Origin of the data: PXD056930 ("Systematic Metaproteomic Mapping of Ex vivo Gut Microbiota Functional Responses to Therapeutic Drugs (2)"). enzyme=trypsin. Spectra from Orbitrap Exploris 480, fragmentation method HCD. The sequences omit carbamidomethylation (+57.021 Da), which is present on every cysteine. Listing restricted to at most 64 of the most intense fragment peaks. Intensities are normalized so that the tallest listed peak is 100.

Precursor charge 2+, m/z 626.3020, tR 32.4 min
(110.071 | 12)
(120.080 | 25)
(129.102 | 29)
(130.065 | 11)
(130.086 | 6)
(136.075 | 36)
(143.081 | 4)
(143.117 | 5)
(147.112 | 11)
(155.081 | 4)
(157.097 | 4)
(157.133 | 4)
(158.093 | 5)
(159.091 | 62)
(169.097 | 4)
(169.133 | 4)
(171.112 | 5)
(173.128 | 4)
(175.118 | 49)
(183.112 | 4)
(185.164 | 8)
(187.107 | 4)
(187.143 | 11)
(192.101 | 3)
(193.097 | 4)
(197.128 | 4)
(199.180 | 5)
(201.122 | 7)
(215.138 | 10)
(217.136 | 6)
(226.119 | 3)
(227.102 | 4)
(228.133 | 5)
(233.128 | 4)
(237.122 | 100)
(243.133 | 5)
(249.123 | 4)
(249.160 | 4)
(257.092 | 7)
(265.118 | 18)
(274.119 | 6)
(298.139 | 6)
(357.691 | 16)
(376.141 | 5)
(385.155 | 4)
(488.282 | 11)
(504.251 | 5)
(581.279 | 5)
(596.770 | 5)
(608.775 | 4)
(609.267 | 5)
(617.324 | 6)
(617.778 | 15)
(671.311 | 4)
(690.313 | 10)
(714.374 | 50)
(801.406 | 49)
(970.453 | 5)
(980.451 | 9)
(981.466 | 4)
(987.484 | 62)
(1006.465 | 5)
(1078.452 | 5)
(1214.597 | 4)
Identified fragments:
- y1, 175.118
- y4, 488.282
- y5, 617.324
- y6, 714.374
- y6²⁺, 357.691
- y7, 801.406
- y8, 987.484
- b2, 265.118
- y1-NH3, 158.093
- y8-NH3, 970.453
- a2, 237.122
- int IE-CO, 215.138
- int PE, 227.102
- int IE, 243.133
- int WS, 274.119
- int PEA, 298.139
- imm(Y), 136.075
- imm(W), 159.091
Ranking:
- TYWSPEAIER | 0.99
Modifications: none
Molecular formula: C57H82N14O18
Monoisotopic mass: 1250.5932 Da
Error: -3.0 ppm
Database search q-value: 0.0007
Measured neutral mass: 1250.589 Da